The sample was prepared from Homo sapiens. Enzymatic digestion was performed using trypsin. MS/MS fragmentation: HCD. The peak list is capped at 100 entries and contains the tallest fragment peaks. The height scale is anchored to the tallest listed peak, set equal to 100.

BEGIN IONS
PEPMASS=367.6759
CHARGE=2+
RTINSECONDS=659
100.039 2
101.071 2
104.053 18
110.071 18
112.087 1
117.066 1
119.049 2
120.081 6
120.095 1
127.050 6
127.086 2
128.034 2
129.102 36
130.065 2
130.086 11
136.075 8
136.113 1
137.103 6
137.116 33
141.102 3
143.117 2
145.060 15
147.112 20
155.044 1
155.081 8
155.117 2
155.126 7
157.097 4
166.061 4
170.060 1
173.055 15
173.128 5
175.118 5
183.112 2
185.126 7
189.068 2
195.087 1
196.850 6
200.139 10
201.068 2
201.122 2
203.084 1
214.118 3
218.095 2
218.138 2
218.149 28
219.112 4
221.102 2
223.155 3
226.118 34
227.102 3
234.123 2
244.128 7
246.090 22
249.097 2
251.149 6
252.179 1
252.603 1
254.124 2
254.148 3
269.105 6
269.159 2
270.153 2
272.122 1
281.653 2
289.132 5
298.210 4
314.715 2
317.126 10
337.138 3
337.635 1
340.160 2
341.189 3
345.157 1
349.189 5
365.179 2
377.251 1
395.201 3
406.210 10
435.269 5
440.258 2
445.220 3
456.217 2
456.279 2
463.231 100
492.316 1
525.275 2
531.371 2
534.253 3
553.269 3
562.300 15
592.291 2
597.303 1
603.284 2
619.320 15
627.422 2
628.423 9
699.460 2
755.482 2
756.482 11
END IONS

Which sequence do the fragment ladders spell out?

The neutral mass of the precursor (m/z 367.6759, 2+) is 733.337 Da.

Series: y; read from: C-terminus; start: water plus a proton (19.018):
y1 147.112: +128.094 = K
y2 218.149: +71.037 = A
y3 349.189: +131.040 = M
y4 406.210: +57.021 = G
y5 463.231: +57.021 = G
y6 562.300: +99.069 = V
y7 619.320: +57.020 = G
Intact peptide (MH+) less the final y ion: 115.02 = a mass that would fit D

Reading the b ions from the N-terminus, with a proton (1.007) as the start:
b2 173.055: +172.048 = possibly D + G
b3 272.122: +99.067 = V

Reading, N- to C-terminus: [115.02]GVGGMAK (unresolved stretches are given as masses).

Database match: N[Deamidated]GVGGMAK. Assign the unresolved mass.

N[Deamidated] weighs 115.027, for the gap of 115.02.
Its calculated mass is 733.343 Da, and the precursor gives 733.337.

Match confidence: firm
Peaks accounted for: 147.112 y1, 218.149 y2, 349.189 y3, 406.210 y4, 463.231 y5, 562.300 y6, 281.653 y6++, 619.320 y7, 173.055 b2, 272.122 b3, 129.102 y1-H2O, 130.086 y1-NH3, 200.139 y2-H2O, 201.122 y2-NH3, 155.044 b2-H2O, 145.060 a2, 244.128 a3, 157.097 internal-GV, 189.068 internal-GM, 203.084 internal-MA, 214.118 internal-GVG, 246.090 internal-GGM, 317.126 internal-GGMA, 345.157 internal-VGGM, 104.053 immonium M